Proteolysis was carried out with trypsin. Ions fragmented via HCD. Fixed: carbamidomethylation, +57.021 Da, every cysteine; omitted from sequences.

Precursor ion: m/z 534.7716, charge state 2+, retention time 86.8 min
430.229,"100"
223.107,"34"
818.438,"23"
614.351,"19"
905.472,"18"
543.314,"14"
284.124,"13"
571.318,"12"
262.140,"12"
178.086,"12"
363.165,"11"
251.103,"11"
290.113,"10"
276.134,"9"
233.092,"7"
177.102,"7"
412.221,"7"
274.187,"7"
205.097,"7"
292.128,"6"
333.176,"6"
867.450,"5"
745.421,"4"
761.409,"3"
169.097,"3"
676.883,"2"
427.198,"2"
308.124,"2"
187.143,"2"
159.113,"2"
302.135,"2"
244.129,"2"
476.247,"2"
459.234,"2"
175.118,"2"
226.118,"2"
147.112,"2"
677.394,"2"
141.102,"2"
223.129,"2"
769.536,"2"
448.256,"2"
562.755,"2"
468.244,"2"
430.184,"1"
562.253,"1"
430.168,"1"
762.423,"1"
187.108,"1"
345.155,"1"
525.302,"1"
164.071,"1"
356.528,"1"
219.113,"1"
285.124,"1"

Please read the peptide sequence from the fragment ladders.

A neutral mass of 1067.529 Da follows from the precursor at m/z 534.7716 with charge 2+.

y series, reading in from the C-terminus, initial value water plus a proton (19.018):
y1 147.112: +128.094 = K
y2 262.140: +115.028 = D
y3 333.176: +71.036 = A
y4 430.229: +97.053 = P
y5 543.314: +113.085 = L/I
y6 614.351: +71.037 = A
y8 818.438: +204.087 = a gap that could be F + G
y9 905.472: +87.034 = S
MH+ - last y ion: 163.06 = Y

The b series goes from the N-terminus, and its starting value is a proton (1.007):
b2 251.103: +250.096 = a gap that could be S + Y
b3 308.124: +57.021 = G

Between the cleavages of b 308.124 and y 614.351, by the precursor mass: 147.07 = F

matched_peptide = YSGFALPADK; calculated_mass = 1067.529 Da. These steps cannot tell L from I.

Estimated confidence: confident, 99%
Interpreted peaks: 147.112 [y1+], 262.140 [y2+], 333.176 [y3+], 430.229 [y4+], 543.314 [y5+], 614.351 [y6+], 818.438 [y8+], 905.472 [y9+], 251.103 [b2+], 308.124 [b3+], 244.129 [y2-H2O+], 412.221 [y4-H2O+], 525.302 [y5-H2O+], 233.092 [b2-H2O+], 290.113 [b3-H2O+], 223.107 [a2+], 141.102 [internal PA-CO], 169.097 [internal PA], 177.102 [internal GF-CO], 205.097 [internal GF], 219.113 [internal FA], 276.134 [internal GFA], 284.124 [internal PAD], 292.128 [internal SGF], 363.165 [internal SGFA]